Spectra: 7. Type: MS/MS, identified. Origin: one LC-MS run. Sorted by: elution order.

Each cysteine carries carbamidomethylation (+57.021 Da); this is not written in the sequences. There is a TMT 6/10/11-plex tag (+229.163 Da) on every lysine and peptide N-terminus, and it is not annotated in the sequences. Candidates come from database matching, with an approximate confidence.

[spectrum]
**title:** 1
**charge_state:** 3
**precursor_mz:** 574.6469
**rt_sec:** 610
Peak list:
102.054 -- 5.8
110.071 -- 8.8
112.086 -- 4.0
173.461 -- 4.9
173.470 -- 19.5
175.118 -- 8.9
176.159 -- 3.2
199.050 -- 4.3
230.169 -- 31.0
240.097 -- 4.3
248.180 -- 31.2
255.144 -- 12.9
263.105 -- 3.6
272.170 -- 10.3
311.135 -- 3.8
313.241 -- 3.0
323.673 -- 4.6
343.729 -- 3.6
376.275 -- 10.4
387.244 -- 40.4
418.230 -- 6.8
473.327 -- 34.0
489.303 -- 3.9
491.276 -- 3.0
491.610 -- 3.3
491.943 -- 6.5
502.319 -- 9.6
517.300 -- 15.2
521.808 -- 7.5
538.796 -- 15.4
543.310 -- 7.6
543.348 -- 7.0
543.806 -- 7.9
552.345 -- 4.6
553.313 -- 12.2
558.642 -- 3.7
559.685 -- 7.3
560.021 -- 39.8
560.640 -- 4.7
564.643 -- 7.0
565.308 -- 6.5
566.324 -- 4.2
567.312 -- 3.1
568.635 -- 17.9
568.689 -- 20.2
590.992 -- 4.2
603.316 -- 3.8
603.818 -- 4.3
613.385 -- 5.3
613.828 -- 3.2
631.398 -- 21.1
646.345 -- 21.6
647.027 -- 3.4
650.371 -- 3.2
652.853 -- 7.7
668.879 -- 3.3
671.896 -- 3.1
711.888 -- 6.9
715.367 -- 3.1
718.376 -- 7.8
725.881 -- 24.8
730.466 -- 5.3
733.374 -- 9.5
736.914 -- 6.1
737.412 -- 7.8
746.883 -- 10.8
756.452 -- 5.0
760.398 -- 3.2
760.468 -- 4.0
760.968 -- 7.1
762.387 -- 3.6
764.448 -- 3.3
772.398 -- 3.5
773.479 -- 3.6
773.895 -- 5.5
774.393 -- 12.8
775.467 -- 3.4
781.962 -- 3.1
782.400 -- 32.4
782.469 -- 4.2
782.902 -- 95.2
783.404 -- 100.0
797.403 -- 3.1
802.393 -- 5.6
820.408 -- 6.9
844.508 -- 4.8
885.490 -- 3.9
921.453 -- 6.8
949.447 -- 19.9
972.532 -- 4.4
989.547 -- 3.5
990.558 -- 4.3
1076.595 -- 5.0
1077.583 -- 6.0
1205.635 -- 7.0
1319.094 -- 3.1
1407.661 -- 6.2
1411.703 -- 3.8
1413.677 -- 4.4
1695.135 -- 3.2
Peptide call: GMVESSESGKPR (0.99)
Monoisotopic mass: 1720.9184 Da
Error: +0.3 ppm
Cleavages seen: 10 of 11
Protein match: CCZ1/INTU/HSP4 first Longin domain-containing protein (CTHT_0050970, G0SD94)
Measured neutral mass: 1720.919 Da
Assignments:
  102.054 immonium E
  112.086 immonium R-NH3
  175.118 y1+
  230.169 cleaved tag
  255.144 y2-NH3+
  272.170 y2+
  343.729 y4++
  387.244 y5++
  418.230 b2+
  489.303 a3+
  502.319 int SGK
  517.300 b3+
  538.796 y8++
  568.635 precursor-H2O+++
  603.316 y9++
  603.818 y9++ isotope
  646.345 b4+
  652.853 y10++
  715.367 b5-H2O+
  718.376 y11++
  725.881 b10++
  733.374 b5+
  756.452 y5-NH3+
  773.479 y5+
  802.393 b6-H2O+
  820.408 b6+
  885.490 y6-NH3+
  921.453 a7+
  949.447 b7+
  972.532 y7-NH3+
  989.547 y7+
  990.558 y7+ isotope
  1076.595 y8+
  1205.635 y9+

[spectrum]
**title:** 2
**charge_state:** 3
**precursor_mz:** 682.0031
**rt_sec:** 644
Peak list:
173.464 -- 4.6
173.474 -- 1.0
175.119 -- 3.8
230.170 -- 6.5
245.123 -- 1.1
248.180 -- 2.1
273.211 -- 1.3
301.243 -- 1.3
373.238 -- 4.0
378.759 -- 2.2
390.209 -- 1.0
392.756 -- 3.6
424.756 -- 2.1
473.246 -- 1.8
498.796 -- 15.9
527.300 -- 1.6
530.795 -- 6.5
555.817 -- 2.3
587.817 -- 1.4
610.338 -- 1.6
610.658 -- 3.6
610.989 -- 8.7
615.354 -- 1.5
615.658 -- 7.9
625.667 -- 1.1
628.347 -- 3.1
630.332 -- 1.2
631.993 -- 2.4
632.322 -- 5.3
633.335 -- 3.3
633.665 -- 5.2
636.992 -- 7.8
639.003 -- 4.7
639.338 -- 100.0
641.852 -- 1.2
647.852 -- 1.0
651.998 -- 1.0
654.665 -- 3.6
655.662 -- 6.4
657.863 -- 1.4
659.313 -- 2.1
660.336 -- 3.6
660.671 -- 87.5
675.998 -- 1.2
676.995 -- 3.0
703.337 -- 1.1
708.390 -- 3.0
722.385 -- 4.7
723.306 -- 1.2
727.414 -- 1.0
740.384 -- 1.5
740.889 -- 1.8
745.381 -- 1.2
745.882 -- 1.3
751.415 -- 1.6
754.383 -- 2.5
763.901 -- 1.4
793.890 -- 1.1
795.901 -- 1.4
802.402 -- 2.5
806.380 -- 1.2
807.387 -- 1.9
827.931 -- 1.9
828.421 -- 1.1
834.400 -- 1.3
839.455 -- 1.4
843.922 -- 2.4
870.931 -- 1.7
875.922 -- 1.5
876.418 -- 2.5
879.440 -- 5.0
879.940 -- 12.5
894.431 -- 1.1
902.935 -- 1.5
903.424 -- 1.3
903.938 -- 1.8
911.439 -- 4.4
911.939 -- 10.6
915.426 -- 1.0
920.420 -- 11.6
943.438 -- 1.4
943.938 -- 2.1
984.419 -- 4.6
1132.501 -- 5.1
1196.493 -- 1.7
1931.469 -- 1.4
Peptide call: M[Oxidation]NKPDNFGEM[Oxidation]QSR (0.90)
Monoisotopic mass: 2042.9919 Da
Error: -2.2 ppm
Cleavages seen: 8 of 12
Protein match: Putative ER to golgi transport protein (CTHT_0073050, G0SHR0)
Measured neutral mass: 2042.987 Da
Assignments:
  175.119 y1+
  230.170 cleaved tag
  245.123 y2-NH3+
  390.209 y3+
  424.756 b3++
  473.246 y4-CH4SO+
  530.795 b5++
  587.817 b6++
  659.313 y6-CH4SO+
  660.671 precursor-CH4SO+++
  675.998 precursor-H2O+++
  723.306 y6+
  745.381 b9-H2O++
  745.882 b9-H2O++ isotope
  754.383 b9++
  802.402 y12-CH4SO++
  806.380 y7-CH4SO+
  834.400 y12++
  920.420 y8-CH4SO+
  984.419 y8+
  1132.501 y10-CH4SO+
  1196.493 y10+

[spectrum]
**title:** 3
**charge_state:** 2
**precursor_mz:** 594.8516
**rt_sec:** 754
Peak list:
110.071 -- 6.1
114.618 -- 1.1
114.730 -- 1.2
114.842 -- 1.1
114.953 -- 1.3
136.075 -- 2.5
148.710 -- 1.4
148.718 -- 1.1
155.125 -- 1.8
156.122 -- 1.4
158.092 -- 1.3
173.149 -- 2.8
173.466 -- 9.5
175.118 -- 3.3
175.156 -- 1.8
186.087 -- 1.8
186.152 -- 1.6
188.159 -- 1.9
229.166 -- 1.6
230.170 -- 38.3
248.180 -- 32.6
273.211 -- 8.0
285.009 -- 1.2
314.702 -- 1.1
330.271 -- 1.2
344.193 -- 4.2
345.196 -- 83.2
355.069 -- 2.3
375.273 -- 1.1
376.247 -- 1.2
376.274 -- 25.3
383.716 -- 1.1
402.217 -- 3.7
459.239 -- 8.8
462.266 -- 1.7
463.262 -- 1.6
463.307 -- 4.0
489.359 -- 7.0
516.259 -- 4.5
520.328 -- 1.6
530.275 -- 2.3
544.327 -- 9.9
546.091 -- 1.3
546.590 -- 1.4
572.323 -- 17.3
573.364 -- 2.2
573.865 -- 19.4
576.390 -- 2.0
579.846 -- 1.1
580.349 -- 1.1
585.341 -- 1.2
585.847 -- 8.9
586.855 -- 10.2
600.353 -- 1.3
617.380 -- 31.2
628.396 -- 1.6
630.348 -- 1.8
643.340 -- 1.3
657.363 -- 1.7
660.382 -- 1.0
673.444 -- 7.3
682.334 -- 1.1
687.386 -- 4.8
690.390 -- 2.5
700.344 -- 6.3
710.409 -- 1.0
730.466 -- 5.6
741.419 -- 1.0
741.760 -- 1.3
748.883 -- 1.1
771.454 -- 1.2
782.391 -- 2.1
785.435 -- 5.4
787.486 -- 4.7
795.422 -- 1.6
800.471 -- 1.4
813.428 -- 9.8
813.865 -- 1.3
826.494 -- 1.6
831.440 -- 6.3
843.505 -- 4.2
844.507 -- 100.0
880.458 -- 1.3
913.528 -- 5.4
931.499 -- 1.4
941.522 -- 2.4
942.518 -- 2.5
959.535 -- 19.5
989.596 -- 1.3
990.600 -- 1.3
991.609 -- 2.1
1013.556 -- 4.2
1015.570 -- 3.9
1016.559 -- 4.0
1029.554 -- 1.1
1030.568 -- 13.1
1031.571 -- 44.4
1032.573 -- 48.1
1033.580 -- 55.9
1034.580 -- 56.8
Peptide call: DGGIPGSK (0.99)
Monoisotopic mass: 1187.6916 Da
Error: -2.5 ppm
Cleavages seen: 7 of 7
Protein match: Gaba permease-like protein (CTHT_0007810, G0RYT3)
Measured neutral mass: 1187.689 Da
Assignments:
  230.170 cleaved tag
  345.196 b1+
  376.274 y1+
  402.217 b2+
  459.239 b3+
  463.307 y2+
  520.328 y3+
  544.327 a4+
  572.323 b4+
  585.847 precursor-H2O++
  600.353 y4-NH3+
  617.380 y4+
  730.466 y5+
  785.435 a7+
  787.486 y6+
  795.422 b7-H2O+
  813.428 b7+
  826.494 y7-H2O+
  844.507 y7+

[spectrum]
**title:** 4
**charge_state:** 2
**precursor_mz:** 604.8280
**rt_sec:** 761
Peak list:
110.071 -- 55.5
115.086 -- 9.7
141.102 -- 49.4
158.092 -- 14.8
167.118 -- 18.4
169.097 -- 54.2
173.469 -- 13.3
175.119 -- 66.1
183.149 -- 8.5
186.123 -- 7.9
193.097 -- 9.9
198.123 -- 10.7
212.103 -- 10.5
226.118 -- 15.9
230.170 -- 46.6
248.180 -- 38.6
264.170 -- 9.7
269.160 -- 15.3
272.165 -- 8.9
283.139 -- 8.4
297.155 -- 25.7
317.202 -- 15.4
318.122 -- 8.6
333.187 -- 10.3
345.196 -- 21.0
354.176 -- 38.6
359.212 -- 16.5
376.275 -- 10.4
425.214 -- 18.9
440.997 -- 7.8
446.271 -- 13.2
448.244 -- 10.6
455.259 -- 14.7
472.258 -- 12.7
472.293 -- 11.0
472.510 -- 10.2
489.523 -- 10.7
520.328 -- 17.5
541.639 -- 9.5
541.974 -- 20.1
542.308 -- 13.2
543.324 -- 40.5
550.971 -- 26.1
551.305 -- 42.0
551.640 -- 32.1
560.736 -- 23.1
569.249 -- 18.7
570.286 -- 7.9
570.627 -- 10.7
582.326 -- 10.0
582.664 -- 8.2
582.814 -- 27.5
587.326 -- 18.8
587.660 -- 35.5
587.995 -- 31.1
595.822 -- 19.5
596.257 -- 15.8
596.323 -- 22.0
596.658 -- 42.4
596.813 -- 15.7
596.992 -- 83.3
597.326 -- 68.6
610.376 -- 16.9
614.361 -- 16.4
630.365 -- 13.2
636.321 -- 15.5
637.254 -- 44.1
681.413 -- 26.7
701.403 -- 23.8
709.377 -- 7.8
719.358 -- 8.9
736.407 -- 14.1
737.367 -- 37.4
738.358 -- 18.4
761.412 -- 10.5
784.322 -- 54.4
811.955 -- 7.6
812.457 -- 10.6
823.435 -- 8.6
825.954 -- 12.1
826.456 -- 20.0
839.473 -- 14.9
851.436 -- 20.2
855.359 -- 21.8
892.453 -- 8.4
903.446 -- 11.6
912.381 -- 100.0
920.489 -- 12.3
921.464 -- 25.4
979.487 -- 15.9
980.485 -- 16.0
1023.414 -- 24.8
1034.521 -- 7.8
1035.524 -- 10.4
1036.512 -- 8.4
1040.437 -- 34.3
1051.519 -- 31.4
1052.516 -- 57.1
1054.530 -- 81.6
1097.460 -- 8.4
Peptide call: SMSTTPSIR (0.90)
Monoisotopic mass: 1207.6434 Da
Error: -1.6 ppm
Cleavages seen: 6 of 8
Protein match: PH-response regulator protein palI/RIM9 (CTHT_0012140, G0S129)
Measured neutral mass: 1207.641 Da
Assignments:
  158.092 y1-NH3+
  175.119 y1+
  230.170 cleaved tag
  317.202 b1+
  448.244 b2+
  455.259 y4-NH3+
  472.293 y4+
  595.822 precursor-H2O++
  596.323 precursor-H2O++ isotope
  636.321 b4+
  709.377 a5+
  719.358 b5-H2O+
  737.367 b5+
  761.412 y7+
  892.453 y8+
  903.446 b7-H2O+
  921.464 b7+

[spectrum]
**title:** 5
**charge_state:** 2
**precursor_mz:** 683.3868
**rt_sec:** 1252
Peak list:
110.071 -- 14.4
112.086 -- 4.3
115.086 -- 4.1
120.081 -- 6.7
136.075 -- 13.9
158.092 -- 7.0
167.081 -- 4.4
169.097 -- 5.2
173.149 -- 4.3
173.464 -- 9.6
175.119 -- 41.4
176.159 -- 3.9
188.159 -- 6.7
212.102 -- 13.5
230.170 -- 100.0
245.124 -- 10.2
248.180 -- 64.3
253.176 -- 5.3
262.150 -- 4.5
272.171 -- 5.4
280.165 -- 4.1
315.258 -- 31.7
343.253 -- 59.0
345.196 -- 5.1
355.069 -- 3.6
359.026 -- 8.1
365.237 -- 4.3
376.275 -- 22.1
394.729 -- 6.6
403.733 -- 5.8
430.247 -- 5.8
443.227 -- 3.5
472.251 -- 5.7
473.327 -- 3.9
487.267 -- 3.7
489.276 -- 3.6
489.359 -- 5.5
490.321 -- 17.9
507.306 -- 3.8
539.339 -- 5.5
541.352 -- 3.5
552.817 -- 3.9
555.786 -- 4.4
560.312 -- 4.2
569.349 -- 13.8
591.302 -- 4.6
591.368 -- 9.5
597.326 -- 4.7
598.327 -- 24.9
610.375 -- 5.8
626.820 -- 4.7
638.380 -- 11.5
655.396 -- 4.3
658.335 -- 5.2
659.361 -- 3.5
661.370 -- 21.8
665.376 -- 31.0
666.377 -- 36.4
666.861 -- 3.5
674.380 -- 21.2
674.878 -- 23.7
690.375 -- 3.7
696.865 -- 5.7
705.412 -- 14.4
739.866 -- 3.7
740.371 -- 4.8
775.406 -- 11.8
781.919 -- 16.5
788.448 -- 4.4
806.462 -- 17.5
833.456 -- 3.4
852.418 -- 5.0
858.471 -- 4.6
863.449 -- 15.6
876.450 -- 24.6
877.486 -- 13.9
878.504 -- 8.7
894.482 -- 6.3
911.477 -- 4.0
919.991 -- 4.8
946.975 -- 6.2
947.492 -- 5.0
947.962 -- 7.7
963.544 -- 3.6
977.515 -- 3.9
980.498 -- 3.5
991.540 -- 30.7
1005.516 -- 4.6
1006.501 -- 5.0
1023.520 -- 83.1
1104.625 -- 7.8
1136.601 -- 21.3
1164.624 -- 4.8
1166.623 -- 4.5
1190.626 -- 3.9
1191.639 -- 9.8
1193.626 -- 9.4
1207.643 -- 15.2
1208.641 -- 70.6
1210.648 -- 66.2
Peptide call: IFTNTANLSR (0.99)
Monoisotopic mass: 1364.7615 Da
Error: -1.8 ppm
Cleavages seen: 9 of 9
Protein match: SEC7 domain-containing protein (CTHT_0032010, G0S4X5)
Measured neutral mass: 1364.759 Da
Assignments:
  112.086 immonium R-NH3
  120.081 immonium F
  158.092 y1-NH3+
  175.119 y1+
  230.170 cleaved tag
  245.124 y2-NH3+
  262.150 y2+
  315.258 a1+
  343.253 b1+
  472.251 y4-NH3+
  489.276 y4+
  490.321 b2+
  560.312 y5+
  591.368 b3+
  674.380 precursor-H2O++
  674.878 precursor-NH3++
  705.412 b4+
  775.406 y7+
  788.448 b5-H2O+
  806.462 b5+
  876.450 y8+
  963.544 a7+
  991.540 b7+
  1005.516 y9-H2O+
  1006.501 y9-NH3+
  1023.520 y9+
  1104.625 b8+

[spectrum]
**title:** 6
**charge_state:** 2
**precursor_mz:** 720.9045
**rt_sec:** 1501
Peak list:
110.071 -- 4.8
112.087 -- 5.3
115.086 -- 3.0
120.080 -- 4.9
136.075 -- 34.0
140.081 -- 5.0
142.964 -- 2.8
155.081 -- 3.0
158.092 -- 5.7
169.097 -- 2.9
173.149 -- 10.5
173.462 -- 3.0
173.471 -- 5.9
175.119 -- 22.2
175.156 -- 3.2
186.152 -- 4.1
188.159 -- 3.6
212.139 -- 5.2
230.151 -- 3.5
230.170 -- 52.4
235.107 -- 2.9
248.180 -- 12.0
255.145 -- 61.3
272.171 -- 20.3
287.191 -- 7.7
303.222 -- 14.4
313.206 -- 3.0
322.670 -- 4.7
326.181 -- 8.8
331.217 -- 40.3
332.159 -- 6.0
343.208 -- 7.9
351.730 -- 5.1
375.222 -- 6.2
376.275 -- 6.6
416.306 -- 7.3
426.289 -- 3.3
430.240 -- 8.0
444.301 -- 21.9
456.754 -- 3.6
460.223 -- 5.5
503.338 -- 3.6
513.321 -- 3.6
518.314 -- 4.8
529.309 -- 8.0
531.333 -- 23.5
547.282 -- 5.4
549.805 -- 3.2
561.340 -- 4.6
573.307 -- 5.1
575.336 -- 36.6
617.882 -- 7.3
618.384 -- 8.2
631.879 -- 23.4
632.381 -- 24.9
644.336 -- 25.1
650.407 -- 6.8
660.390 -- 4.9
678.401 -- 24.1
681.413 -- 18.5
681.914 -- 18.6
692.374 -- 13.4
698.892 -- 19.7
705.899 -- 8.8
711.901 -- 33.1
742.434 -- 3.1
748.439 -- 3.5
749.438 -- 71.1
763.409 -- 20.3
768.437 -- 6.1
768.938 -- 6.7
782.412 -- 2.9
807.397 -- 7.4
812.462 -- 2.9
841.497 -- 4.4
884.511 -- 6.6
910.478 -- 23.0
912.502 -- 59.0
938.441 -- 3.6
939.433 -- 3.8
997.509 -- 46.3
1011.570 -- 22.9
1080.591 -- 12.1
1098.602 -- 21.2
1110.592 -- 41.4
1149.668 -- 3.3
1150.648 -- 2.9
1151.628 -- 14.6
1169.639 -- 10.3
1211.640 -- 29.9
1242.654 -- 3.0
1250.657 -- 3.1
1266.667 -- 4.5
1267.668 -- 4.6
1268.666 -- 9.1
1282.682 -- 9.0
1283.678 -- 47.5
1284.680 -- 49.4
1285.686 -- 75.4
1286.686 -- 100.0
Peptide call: TLSFAYVSAPR (0.99)
Monoisotopic mass: 1439.7976 Da
Error: -2.2 ppm
Cleavages seen: 10 of 10
Protein match: Probable endonuclease LCL3 (CTHT_0013430, G0S1F7)
Measured neutral mass: 1439.794 Da
Assignments:
  112.087 immonium R-NH3
  120.080 immonium F
  136.075 immonium Y
  158.092 y1-NH3+
  169.097 int AP
  175.119 y1+
  230.170 cleaved tag
  235.107 int SF
  255.145 y2-NH3+
  272.171 y2+
  303.222 a1+
  326.181 y3-NH3+
  331.217 b1+
  343.208 y3+
  416.306 a2+
  426.289 b2-H2O+
  430.240 y4+
  444.301 b2+
  503.338 a3+
  513.321 b3-H2O+
  529.309 y5+
  531.333 b3+
  547.282 y10-NH3++
  650.407 a4+
  660.390 b4-H2O+
  678.401 b4+
  692.374 y6+
  711.901 precursor-H2O++
  749.438 b5+
  763.409 y7+
  884.511 a6+
  910.478 y8+
  912.502 b6+
  997.509 y9+
  1011.570 b7+
  1080.591 b8-H2O+
  1098.602 b8+
  1110.592 y10+
  1151.628 b9-H2O+
  1169.639 b9+

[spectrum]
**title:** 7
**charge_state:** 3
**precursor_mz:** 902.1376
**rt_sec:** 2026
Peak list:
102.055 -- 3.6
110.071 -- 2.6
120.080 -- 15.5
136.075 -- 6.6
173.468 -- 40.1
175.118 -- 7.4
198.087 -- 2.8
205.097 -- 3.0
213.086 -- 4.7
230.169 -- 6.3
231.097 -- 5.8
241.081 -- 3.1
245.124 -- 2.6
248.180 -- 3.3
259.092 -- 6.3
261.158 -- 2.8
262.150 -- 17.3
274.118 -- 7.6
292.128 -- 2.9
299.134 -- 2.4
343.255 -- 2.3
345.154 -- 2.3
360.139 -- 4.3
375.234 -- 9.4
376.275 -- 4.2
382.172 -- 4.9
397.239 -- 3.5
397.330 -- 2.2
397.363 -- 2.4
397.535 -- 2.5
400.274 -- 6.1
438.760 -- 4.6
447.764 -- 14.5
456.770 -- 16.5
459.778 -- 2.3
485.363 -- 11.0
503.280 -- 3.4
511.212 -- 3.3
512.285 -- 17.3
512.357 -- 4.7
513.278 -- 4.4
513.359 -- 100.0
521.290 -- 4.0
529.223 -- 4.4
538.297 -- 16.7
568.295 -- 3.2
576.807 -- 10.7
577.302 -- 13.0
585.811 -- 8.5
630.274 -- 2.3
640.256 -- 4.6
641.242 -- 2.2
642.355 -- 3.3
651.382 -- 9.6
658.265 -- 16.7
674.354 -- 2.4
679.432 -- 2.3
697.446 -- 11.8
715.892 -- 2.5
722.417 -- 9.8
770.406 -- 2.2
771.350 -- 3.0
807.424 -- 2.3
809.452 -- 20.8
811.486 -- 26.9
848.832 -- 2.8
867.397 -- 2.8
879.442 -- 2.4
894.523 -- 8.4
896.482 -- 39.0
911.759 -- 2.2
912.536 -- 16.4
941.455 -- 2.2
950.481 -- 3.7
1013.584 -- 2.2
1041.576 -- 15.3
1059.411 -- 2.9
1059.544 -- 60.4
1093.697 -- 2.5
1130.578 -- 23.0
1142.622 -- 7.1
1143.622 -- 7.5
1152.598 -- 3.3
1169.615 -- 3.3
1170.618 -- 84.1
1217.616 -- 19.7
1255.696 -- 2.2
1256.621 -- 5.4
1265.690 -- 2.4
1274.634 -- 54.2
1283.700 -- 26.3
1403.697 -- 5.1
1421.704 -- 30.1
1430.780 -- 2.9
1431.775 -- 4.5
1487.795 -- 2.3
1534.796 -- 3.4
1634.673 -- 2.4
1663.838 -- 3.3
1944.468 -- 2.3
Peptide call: LGIPSNTEEIFGSAYSSAIYISR (0.99)
Monoisotopic mass: 2703.3959 Da
Error: -1.8 ppm
Cleavages seen: 21 of 22
Protein match: 4-nitrophenylphosphatase (CTHT_0025390, G0S5Y7)
Measured neutral mass: 2703.391 Da
Assignments:
  102.055 immonium E
  120.080 immonium F
  136.075 immonium Y
  175.118 y1+
  205.097 int FG
  213.086 int TE-H2O
  230.169 cleaved tag
  231.097 int TE
  241.081 int EE-H2O
  245.124 y2-NH3+
  259.092 int EE
  261.158 int IF
  262.150 y2+
  274.118 int FGS-H2O
  292.128 int FGS
  299.134 int PSN
  343.255 b1+
  360.139 int TEE
  375.234 y3+
  400.274 b2+
  485.363 a3+
  513.359 b3+
  529.223 int PSNTE
  538.297 y4+
  651.382 y5+
  658.265 int PSNTEE
  679.432 b5-H2O+
  697.446 b5+
  722.417 y6+
  809.452 y7+
  811.486 b6+
  894.523 b7-H2O+
  896.482 y8+
  912.536 b7+
  1013.584 a8+
  1041.576 b8+
  1059.544 y9+
  1130.578 y10+
  1142.622 a9+
  1143.622 a9+ isotope
  1152.598 b9-H2O+
  1170.618 b9+
  1217.616 y11+
  1256.621 y12-H2O+
  1265.690 b10-H2O+
  1274.634 y12+
  1283.700 b10+
  1403.697 y13-H2O+
  1421.704 y13+
  1430.780 b11+
  1431.775 b11+ isotope
  1487.795 b12+
  1534.796 y14+
  1663.838 y15+

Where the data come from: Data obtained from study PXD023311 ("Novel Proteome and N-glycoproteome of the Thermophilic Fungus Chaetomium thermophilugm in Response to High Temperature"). Organism(s): Thermochaetoides thermophila. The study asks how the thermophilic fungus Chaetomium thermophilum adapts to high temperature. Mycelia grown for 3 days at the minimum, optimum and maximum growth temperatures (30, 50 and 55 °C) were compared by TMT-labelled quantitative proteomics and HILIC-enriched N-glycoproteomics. Sample conditions: strain: CGMCC 3.17990; material: mycelium; medium: CCM medium; time: 3 days growth; temperature: 30, 50 and 55 °C mixed in one TMT set; fraction: 17. Cleavage enzyme: trypsin. Data were collected with HCD fragmentation on Q Exactive Plus.